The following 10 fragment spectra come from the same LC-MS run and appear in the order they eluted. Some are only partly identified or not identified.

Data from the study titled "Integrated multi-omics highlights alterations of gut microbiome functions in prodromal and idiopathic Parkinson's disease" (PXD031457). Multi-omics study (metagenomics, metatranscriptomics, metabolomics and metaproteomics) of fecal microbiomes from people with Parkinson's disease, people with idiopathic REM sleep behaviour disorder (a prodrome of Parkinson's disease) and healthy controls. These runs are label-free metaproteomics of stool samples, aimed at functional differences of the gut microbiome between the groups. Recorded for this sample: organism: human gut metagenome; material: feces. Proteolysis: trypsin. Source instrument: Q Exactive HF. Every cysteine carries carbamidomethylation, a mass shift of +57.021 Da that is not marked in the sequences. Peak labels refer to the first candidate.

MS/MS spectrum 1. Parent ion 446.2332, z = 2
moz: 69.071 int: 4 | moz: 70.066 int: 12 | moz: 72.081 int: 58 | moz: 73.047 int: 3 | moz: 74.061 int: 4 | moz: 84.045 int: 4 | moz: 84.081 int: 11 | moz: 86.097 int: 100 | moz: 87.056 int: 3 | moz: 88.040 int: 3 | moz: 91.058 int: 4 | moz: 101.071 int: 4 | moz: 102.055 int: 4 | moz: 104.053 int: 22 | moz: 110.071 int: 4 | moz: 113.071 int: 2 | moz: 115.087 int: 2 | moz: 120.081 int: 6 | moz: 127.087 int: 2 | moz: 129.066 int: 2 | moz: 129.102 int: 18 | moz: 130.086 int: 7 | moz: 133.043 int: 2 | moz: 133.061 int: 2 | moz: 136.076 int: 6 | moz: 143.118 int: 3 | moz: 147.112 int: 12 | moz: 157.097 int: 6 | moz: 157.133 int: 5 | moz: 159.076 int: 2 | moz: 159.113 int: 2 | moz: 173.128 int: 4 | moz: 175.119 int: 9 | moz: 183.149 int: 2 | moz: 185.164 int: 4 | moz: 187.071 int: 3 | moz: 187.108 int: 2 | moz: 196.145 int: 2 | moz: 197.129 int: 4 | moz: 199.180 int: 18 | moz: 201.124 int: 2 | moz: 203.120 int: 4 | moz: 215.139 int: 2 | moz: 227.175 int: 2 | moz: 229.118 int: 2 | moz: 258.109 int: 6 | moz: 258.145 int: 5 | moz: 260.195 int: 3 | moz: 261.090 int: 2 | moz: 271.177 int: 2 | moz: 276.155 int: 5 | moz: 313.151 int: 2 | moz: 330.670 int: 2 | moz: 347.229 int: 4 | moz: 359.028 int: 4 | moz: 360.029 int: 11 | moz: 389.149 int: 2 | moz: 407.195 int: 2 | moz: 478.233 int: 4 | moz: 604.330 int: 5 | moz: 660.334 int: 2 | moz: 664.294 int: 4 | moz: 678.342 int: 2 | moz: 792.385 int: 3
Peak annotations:
72.081,Imm-V
84.045,Imm-E-H2O
84.081,Imm-K-NH3
86.097,Imm-L/I
101.071,int GA-CO
102.055,Imm-E
104.053,Imm-M
129.066,int GA
129.102,a2
130.086,y1-NH3
147.112,y1
157.097,b2
173.128,int SI-CO
201.124,int SI
258.109,int GAE
260.195,y2
347.229,y3
389.149,int MGAE
604.330,y6
792.385,y8
Suggested sequence: VGMGAESIK
Certainty: good
Also possible: none
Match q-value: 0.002 | Precursor neutral mass: 890.452 Da

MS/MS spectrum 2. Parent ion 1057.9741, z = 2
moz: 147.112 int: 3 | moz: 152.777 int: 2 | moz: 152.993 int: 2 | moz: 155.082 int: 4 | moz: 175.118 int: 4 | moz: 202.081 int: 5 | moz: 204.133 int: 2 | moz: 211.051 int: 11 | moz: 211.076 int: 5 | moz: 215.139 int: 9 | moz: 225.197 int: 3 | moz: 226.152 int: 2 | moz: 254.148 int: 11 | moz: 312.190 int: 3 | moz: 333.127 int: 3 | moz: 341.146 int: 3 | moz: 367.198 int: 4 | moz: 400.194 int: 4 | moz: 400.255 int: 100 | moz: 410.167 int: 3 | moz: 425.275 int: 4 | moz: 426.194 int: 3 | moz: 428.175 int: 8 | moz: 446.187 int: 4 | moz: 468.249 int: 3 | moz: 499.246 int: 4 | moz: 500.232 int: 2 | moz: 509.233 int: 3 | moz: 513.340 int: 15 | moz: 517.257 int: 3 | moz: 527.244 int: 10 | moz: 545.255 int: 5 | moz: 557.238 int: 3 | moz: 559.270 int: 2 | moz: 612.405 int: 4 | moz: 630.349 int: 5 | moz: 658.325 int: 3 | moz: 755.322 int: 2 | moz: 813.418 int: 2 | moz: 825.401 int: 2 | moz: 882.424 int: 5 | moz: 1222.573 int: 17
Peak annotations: none made
Suggested sequence: no confident match
Precursor neutral mass: 2113.934 Da

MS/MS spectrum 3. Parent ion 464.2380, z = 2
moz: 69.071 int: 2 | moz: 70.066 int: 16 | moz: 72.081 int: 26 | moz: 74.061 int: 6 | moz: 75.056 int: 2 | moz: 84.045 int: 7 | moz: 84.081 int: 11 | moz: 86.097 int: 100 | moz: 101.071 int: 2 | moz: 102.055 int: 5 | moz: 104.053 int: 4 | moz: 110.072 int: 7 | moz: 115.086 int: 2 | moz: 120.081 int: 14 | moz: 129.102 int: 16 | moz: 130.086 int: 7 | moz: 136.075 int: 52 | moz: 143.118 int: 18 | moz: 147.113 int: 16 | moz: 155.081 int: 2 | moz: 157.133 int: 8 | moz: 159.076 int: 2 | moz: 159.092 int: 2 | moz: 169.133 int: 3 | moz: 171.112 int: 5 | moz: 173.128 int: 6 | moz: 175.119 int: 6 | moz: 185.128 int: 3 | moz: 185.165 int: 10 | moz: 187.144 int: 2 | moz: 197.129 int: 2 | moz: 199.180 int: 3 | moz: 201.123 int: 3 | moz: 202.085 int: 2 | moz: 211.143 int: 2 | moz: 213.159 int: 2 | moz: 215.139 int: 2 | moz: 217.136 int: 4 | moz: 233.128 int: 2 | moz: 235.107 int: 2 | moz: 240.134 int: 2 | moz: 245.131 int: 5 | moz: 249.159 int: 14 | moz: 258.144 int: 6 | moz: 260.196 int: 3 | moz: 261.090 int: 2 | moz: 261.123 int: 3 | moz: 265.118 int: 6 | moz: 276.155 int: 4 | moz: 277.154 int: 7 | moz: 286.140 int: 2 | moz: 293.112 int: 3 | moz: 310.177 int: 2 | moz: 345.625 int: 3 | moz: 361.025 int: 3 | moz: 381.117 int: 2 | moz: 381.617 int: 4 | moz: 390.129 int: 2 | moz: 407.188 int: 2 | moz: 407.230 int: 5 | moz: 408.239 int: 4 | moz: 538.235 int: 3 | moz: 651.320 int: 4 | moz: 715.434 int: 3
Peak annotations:
84.045,Imm-E-H2O
84.081,Imm-K-NH3
86.097,Imm-L/I
102.055,Imm-E
104.053,Imm-M
129.102,y1-H2O
130.086,y1-NH3
136.075,Imm-Y
147.113,y1
217.136,int LM-CO
245.131,int LM
249.159,a2
258.144,y2-H2O
261.090,int ME
276.155,y2
277.154,b2
538.235,y4
651.320,y5
Suggested sequence: LYLMMEK
Certainty: fair
Also possible: none
Precursor neutral mass: 926.461 Da

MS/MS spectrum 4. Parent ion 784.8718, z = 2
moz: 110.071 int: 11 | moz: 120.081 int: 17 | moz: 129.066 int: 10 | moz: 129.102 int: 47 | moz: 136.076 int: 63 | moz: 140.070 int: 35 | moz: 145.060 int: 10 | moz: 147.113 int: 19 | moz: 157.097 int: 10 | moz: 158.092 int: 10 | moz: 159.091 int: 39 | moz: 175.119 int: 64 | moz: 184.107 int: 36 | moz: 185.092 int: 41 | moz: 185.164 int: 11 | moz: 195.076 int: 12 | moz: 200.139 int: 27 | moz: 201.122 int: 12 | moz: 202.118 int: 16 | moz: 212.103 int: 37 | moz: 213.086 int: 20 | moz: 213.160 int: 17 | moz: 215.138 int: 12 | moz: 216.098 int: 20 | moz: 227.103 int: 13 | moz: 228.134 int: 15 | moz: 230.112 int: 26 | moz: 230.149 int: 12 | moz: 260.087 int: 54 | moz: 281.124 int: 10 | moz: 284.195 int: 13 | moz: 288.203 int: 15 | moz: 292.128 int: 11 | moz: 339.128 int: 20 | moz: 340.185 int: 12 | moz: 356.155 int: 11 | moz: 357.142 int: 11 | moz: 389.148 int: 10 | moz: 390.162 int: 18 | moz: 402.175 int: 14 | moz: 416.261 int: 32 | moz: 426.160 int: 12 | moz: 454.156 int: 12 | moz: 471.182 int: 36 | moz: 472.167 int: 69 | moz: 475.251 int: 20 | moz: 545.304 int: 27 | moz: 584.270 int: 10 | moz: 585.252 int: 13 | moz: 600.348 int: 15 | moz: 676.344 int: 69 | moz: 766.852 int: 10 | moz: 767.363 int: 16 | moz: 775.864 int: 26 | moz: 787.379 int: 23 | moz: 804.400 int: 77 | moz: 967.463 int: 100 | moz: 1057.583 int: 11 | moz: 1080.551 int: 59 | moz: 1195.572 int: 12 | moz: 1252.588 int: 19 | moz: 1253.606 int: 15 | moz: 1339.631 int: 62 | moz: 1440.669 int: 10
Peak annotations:
136.076,Imm-Y
145.060,int SG
158.092,y1-NH3
175.119,y1
202.118,a2
212.103,b2-H2O
213.086,b2-NH3
230.112,b2
260.087,int SGD
288.203,y2
292.128,int YQ
356.155,b4-H2O
357.142,b4-NH3
389.148,int QME
416.261,y3
471.182,b5-H2O
472.167,b5-NH3
545.304,y4
584.270,b6-H2O
585.252,b6-NH3
676.344,y5
775.864,precursor-H2O²⁺
787.379,y6-NH3
804.400,y6
967.463,y7
1080.551,y8
1195.572,y9
1252.588,y10
1339.631,y11
1440.669,y12
Suggested sequence: QTSGDLYQMEQIR
Certainty: firm
Also possible: none
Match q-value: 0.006 | Precursor neutral mass: 1567.729 Da

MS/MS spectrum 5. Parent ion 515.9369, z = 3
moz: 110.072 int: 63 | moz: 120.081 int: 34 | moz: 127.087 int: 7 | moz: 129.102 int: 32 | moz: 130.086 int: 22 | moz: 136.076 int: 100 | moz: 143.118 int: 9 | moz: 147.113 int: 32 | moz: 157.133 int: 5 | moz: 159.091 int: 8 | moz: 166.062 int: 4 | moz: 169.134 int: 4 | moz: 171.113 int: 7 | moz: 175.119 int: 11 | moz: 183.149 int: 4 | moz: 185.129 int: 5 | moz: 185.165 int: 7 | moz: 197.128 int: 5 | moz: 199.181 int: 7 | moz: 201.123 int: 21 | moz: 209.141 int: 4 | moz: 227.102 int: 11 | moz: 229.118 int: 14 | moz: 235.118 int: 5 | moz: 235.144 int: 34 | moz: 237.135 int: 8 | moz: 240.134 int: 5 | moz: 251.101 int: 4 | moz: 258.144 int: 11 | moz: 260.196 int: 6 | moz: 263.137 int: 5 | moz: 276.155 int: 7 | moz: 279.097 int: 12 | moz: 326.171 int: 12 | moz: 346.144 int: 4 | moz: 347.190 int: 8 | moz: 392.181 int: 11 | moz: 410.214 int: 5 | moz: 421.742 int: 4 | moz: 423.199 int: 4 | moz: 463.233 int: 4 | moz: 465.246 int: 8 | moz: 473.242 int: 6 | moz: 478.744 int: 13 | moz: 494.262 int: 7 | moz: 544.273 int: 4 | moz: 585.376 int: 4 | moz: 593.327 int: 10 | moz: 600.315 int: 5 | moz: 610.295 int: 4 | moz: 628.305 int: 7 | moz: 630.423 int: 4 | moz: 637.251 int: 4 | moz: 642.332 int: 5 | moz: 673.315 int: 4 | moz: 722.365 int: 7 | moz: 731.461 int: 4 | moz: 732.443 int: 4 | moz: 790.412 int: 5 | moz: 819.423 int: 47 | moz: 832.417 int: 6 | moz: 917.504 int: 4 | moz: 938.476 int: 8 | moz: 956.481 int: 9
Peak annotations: none made
Suggested sequence: not identified
Precursor neutral mass: 1544.789 Da

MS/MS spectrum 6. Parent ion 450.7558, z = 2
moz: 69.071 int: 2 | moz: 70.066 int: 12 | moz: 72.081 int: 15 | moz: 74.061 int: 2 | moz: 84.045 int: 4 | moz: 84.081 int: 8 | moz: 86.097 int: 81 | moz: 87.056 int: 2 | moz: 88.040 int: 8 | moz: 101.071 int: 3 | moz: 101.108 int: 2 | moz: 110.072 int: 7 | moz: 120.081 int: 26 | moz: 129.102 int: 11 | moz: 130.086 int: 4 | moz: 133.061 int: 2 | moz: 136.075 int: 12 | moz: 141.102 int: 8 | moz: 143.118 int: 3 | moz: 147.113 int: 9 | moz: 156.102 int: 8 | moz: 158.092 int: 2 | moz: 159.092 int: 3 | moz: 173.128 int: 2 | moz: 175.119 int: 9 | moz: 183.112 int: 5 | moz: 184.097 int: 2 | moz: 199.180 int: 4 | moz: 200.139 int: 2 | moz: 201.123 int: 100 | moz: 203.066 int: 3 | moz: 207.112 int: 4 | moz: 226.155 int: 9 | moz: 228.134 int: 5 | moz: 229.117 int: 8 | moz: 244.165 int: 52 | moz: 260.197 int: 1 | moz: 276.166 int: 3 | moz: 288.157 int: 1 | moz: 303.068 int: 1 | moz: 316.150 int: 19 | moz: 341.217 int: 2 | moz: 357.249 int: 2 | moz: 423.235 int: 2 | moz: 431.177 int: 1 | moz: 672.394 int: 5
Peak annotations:
70.066,Imm-P
84.081,Imm-K-NH3
86.097,Imm-L/I
88.040,a1
101.108,Imm-K
129.102,y1-H2O
130.086,y1-NH3
147.113,y1
201.123,a2
203.066,int SD
226.155,y2-H2O
229.117,b2
244.165,y2
288.157,a3
316.150,b3
357.249,y3
431.177,b4
672.394,y6
Suggested sequence: DISDLIPK
Certainty: fair
Also possible: none
Precursor neutral mass: 899.497 Da

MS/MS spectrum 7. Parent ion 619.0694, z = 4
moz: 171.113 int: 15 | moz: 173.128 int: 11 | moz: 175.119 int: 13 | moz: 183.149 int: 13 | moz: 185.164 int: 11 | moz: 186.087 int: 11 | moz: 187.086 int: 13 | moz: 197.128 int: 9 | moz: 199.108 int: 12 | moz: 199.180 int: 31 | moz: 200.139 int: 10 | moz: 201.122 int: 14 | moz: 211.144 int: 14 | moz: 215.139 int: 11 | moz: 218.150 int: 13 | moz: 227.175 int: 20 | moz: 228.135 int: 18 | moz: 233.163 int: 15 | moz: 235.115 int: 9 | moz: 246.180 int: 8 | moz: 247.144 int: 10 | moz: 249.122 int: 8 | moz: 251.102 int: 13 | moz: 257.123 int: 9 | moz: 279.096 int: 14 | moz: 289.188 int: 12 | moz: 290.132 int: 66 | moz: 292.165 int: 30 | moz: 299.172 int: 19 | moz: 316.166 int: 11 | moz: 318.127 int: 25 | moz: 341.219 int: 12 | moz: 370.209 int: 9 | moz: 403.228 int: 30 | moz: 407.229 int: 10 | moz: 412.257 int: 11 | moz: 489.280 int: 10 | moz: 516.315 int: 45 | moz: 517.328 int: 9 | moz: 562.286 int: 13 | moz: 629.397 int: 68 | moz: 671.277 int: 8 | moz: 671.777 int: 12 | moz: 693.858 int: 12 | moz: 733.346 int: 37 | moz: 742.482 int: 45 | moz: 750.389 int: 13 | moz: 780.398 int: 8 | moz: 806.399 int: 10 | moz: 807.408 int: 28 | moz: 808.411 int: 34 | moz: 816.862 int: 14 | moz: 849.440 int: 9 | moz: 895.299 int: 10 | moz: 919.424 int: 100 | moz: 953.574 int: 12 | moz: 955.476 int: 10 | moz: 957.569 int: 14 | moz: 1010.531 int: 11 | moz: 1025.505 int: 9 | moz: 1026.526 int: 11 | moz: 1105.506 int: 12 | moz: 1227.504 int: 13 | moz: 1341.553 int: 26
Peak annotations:
200.139,y2-H2O
201.122,y2-NH3
218.150,y2
257.123,int NAA
289.188,y3
292.165,b2
299.172,int INA
341.219,int IIN
370.209,int INAA
403.228,y4
412.257,int IINA
516.315,y5
629.397,y6
742.482,y7
816.862,b14²⁺
955.476,b8-NH3
Suggested sequence: YKPTFTPHVDCGDNVIIINAAK
Certainty: good
Also possible: none
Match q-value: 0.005 | Precursor neutral mass: 2472.248 Da

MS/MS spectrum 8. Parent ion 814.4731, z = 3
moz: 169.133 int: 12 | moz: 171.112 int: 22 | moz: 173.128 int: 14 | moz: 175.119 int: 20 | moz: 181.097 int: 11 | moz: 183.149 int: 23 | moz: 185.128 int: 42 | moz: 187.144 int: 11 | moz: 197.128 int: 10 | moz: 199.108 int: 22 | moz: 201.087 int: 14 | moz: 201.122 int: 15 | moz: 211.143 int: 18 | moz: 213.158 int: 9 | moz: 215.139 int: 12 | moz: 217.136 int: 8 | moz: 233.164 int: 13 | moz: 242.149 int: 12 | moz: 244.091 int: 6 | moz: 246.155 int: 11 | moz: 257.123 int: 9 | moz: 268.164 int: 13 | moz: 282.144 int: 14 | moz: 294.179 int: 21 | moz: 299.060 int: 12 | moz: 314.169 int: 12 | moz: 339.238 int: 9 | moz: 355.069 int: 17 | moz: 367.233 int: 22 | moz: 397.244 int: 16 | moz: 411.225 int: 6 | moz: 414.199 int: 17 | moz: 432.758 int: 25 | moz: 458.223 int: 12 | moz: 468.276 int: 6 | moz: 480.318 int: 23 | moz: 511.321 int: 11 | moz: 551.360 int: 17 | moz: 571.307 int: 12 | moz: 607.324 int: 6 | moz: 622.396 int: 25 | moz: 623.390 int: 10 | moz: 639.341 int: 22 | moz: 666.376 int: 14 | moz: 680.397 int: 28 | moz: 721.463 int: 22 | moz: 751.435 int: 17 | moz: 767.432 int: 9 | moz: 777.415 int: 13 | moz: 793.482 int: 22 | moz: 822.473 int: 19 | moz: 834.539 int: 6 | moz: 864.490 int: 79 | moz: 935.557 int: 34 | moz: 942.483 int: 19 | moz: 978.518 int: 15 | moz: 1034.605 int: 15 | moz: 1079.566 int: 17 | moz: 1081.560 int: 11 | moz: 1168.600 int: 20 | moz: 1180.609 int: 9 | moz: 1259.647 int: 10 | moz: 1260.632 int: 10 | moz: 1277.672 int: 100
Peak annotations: none made
Suggested sequence: none found
Precursor neutral mass: 2440.397 Da

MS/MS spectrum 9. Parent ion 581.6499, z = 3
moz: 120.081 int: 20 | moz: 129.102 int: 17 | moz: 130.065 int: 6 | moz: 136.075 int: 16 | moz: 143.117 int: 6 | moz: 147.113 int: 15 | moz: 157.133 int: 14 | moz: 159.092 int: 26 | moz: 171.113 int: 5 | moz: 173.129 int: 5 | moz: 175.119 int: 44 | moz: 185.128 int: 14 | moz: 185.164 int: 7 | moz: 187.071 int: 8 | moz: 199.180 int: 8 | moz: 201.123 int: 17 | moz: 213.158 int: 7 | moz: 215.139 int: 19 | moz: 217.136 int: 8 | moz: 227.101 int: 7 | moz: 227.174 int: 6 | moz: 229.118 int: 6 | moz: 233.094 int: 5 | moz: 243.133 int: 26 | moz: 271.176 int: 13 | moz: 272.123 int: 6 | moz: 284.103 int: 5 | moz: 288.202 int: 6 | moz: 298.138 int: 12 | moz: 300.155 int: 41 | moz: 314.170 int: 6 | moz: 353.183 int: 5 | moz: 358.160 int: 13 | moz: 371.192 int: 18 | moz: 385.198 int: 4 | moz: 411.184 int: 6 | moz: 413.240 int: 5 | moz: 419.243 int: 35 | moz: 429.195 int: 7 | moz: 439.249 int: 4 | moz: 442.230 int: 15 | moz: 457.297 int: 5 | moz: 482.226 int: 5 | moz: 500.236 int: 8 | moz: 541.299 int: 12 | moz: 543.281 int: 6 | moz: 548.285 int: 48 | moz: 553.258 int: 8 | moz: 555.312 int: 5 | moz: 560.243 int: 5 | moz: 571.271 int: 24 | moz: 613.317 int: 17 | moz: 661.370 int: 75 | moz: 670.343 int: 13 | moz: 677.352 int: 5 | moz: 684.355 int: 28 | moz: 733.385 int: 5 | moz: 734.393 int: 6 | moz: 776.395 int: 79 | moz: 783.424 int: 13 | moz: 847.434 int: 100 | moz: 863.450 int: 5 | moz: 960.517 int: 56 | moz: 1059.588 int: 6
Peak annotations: none made
Suggested sequence: unknown
Precursor neutral mass: 1741.928 Da

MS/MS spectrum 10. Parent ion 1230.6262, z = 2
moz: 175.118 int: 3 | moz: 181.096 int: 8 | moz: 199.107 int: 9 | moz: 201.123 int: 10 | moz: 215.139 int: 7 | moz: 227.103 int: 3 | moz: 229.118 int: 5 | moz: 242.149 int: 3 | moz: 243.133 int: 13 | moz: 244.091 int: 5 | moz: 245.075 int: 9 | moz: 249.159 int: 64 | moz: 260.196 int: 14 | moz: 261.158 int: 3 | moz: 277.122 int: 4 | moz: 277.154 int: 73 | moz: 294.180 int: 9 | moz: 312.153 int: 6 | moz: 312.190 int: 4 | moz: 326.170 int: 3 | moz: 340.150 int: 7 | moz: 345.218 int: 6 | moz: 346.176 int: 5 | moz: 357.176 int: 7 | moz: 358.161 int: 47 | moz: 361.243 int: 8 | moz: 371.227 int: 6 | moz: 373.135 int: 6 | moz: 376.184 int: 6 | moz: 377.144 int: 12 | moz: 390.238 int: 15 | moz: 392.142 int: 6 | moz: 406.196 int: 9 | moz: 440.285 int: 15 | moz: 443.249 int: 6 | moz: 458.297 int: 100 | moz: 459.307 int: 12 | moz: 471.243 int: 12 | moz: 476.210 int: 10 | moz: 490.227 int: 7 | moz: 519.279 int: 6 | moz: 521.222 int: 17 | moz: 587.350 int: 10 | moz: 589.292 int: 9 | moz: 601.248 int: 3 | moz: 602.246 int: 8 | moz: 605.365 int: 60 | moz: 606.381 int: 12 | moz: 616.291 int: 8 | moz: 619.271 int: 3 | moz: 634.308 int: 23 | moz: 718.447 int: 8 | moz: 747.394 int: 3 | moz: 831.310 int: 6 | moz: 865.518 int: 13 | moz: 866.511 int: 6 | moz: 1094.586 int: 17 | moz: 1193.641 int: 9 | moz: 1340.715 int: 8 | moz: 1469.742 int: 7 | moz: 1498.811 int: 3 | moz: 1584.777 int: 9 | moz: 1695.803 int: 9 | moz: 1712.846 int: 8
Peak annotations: none made
Suggested sequence: no confident match
Precursor neutral mass: 2459.238 Da